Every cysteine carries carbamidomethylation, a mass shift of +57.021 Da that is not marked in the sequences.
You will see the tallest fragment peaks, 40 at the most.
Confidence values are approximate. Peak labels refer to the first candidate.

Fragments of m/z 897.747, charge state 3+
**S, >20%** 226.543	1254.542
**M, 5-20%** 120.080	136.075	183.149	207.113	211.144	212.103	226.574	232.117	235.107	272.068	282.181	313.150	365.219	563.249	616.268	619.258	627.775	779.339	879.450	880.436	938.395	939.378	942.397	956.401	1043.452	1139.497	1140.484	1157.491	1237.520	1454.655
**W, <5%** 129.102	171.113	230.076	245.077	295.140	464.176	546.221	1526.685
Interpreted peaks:
- imm(F), 120.080
- imm(Y), 136.075
- internal PI-CO, 183.149
- a2, 207.113
- internal PI, 211.144
- internal PN, 212.103
- internal DN, 230.076
- b2, 235.107
- internal PIA, 282.181
- internal PNT-H2O, 295.140
- internal PNT, 313.150
- b4, 464.176
- b5-NH3, 546.221
- b5, 563.249
- y4, 616.268
- y9-NH3²⁺, 619.258
- y9²⁺, 627.775
- y5, 779.339
- b8-H2O, 938.395
- b8-NH3, 939.378
- y6, 942.397
- b8, 956.401
- y7, 1043.452
- y8-H2O, 1139.497
- y8-NH3, 1140.484
- y8, 1157.491
- y9-NH3, 1237.520
- y9, 1254.542
- y11, 1454.655
ID: SFDNVTYEPIATVPNTYYYYRD - near certain, 99%
PTMs: none
Chemical formula: C125H171N27O40
Backbone bonds with an ion: 11 of 21
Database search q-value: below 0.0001
Observed mass: 2690.219 Da
Order taken from the database: S1-F2, D3-N4, T6-E8, P9-A11, T12-V13, Y19-D22

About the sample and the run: Species of origin: Fervidobacterium pennivorans DSM 9078. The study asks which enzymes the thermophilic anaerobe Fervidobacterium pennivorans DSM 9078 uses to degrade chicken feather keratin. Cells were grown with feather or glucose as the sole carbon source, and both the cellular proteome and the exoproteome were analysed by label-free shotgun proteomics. Sample details: strain: DSM 9078; genome: CP003260. Digestion protease: trypsin. Data were collected on Orbitrap Exploris 480.